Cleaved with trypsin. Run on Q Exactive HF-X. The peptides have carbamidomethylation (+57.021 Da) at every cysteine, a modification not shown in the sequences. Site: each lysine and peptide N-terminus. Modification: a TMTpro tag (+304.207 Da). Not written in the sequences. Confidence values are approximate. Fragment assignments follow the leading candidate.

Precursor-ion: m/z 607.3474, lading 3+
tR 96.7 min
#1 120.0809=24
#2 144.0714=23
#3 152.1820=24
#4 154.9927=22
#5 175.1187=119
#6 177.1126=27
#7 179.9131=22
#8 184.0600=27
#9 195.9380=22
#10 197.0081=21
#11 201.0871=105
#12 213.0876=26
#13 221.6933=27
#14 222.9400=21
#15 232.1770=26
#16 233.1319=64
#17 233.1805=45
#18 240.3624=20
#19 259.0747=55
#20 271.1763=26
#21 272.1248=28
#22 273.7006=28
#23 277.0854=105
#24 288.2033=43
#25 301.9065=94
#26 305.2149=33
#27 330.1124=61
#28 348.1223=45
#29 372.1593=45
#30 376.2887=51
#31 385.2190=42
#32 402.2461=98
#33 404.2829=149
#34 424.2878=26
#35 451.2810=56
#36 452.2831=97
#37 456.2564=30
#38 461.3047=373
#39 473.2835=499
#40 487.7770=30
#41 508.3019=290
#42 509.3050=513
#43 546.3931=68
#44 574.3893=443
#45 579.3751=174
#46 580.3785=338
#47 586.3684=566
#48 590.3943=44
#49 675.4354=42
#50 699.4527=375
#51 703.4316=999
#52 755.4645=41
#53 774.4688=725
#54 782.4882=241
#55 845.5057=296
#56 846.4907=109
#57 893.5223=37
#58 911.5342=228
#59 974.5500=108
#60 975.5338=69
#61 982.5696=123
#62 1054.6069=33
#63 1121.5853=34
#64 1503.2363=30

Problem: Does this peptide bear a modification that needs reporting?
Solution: Yes. To be listed: oxidation on M8.

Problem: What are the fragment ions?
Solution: 175.1187 y1, 288.2033 y2, 402.2461 y3, 473.2835 y4, 586.3684 y5, 699.4527 y6, 846.4907 y7, 975.5338 y8, 404.2829 b1, 461.3047 b2, 574.3893 b3, 703.4316 b4, 774.4688 b5, 845.5057 b6, 974.5500 b7, 1121.5853 b8, 271.1763 y2-17, 385.2190 y3-17, 456.2564 y4-17, 782.4882 y7-64, 911.5342 y8-64, 982.5696 y9-64, 376.2887 a1, 546.3931 a3, 675.4354 a4, 201.0871 int(EA), 259.0747 int(EM(+15.99)-18), 272.1248 int(EAA), 277.0854 int(EM(+15.99)), 330.1124 int(AEM(+15.99)-18), 348.1223 int(AEM(+15.99)), 305.2149 cleaved tag

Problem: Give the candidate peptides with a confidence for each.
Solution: VGIEAAEM(+15.99)LLANLR - 99%

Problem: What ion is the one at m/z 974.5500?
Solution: The peak at m/z 974.5500 comes from b7, that is, the first 7 residues (VGIEAAE), charge 1+.

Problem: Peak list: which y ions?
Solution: y1, y2, y3, y4, y5, y6, y7 and y8.

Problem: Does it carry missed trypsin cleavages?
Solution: Zero missed sites.